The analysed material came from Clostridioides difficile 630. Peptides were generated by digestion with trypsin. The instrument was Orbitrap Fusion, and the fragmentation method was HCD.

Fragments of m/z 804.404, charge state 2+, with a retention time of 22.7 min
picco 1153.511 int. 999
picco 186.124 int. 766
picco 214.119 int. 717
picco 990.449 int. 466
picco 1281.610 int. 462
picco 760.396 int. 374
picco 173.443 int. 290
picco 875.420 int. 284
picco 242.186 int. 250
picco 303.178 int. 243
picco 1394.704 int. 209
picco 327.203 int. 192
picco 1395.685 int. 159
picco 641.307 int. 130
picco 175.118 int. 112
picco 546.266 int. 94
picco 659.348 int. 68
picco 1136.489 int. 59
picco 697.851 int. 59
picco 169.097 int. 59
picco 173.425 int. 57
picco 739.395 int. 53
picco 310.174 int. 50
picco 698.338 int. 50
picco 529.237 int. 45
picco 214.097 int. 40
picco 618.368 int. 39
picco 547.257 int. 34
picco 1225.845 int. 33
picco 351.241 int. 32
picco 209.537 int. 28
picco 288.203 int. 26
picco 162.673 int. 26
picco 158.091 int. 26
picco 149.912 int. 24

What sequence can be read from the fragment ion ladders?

A neutral mass of 1606.793 Da follows from the precursor at m/z 804.404 with charge 2+.

y ions in order from the C-terminus, measured from water plus a proton (19.018):
y1 175.118: +156.100 = R
y2 303.178: +128.060 = Q
y4 546.266: +243.088 = possibly D + Q, or E + N, or G + W
y5 659.348: +113.082 = L/I
y6 760.396: +101.048 = T
y7 875.420: +115.024 = D
y8 990.449: +115.029 = D
y9 1153.511: +163.062 = Y
y10 1281.610: +128.099 = K
y11 1394.704: +113.094 = L/I
Going from the last y ion to the whole peptide (MH+): 213.10 = possibly N + V

Reading from the N-terminal end, the b series starts at a proton (1.007):
b2 214.119: +213.112 = possibly G + R, or N + V
b3 327.203: +113.084 = L/I
b5 618.368: +291.165 = possibly K + Y

So far the sequence reads {213.112}LKYDDTL{243.088}QR, with masses in place of the unread parts. Any L could be I.

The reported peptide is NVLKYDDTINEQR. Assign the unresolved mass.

213.112 = NV (calculated 213.111)
243.088 = NE (calculated 243.086)
Whole peptide: calculated 1606.795 Da, measured 1606.793.

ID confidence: high
Peaks accounted for: 175.118 [y1 +R], 303.178 [y2 +Q], 546.266 [y4 +NE], 659.348 [y5 +I], 760.396 [y6 +T], 875.420 [y7 +D], 990.449 [y8 +D], 1153.511 [y9 +Y], 1281.610 [y10 +K], 641.307 [y10++], 1394.704 [y11 +L], 697.851 [y11++], 214.119 [b2 +NV], 327.203 [b3 +L], 618.368 [b5 +KY], 158.091 [y1-NH3], 529.237 [y4-NH3], 1136.489 [y9-NH3], 310.174 [b3-NH3], 186.124 [a2], 242.186 [LK internal]